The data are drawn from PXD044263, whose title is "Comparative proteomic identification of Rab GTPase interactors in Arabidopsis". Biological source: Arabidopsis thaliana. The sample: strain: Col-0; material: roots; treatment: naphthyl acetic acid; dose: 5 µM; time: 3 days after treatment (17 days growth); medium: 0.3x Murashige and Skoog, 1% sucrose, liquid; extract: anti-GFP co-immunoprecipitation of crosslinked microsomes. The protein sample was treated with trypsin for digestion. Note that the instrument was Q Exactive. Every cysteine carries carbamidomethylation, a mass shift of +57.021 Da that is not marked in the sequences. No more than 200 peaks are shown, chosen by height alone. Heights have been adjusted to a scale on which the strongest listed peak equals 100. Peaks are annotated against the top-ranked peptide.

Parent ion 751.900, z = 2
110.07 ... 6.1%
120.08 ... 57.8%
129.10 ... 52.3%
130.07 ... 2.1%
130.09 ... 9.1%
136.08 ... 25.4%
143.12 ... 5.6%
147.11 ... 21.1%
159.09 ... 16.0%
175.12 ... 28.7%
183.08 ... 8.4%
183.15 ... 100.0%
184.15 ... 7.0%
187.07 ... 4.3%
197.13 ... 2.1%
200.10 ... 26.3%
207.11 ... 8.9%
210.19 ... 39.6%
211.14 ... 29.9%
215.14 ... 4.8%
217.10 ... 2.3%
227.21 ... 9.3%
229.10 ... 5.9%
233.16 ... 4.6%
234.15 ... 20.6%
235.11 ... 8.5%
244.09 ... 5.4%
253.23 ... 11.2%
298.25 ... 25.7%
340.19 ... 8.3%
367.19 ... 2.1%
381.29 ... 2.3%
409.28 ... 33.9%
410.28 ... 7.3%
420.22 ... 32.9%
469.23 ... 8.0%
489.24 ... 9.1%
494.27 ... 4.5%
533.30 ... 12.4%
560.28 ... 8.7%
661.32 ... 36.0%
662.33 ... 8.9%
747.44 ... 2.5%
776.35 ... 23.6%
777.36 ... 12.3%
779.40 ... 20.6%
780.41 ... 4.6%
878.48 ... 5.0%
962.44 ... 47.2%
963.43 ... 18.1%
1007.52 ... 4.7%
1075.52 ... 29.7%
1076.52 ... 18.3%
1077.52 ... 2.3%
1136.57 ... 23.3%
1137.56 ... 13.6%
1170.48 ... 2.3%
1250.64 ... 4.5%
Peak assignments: a2 129.10, y1-17 130.09, y1 147.11, Imm-W 159.09, y2 234.15, int. PIE 340.19, y3 420.22, int. PIEE 469.23, y4 533.30, y6 747.44, y7 878.48, y8 1007.52, y9 1136.57, y9+i 1137.56
Putative IDs: {"GVPIEEMTLLWSK": 0.99}
Calculated mass: 1501.7851 Da | Backbone bonds with an ion: 8 of 12 | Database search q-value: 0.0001 | Protein: Sugar transport protein 7 (STP7, O04249) | Location: 478-490 | Species: Arabidopsis thaliana